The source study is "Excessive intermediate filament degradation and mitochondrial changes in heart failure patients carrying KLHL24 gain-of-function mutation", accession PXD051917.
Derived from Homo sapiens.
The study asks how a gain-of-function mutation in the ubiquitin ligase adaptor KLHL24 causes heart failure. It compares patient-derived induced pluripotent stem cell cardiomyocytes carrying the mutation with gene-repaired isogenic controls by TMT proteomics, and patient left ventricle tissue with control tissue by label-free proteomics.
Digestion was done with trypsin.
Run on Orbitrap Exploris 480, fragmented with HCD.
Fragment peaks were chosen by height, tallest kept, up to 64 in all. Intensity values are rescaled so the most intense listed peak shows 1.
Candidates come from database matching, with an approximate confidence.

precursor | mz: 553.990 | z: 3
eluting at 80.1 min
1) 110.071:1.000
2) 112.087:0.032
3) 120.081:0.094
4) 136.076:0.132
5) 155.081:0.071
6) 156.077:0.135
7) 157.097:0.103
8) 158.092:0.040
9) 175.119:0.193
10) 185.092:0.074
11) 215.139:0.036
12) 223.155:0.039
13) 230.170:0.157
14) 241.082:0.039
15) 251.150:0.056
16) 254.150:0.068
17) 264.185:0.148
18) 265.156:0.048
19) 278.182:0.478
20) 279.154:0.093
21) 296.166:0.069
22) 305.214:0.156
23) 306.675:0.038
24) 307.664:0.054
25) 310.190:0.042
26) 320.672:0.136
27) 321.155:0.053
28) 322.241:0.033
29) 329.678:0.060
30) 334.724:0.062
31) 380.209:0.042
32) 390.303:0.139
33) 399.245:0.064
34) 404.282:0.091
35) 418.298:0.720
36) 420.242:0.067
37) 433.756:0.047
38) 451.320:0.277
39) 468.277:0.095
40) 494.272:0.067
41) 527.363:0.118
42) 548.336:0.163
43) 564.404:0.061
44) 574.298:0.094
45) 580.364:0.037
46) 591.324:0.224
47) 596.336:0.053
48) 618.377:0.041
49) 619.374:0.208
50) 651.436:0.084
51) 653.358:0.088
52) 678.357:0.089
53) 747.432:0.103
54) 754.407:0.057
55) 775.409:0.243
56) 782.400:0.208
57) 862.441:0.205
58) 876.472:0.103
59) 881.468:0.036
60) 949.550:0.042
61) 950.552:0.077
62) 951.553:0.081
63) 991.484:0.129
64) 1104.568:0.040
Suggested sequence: [+304.2071]-YQGEVQSLK[+304.2071] (prob. 90%)
Molecular formula: C62[13C]14H124N14[15N]4O22 | Calculated monoisotopic mass: 1658.9489 Da | Organism: Homo sapiens | Order not fixed by the main ion series: none
Annotated peaks:
451.320  y1
782.400  b4
305.214  whole tag
136.076  immonium Y
468.277  b1
653.358  b3
651.436  y3
564.404  y2
754.407  a4
596.336  b2
881.468  b5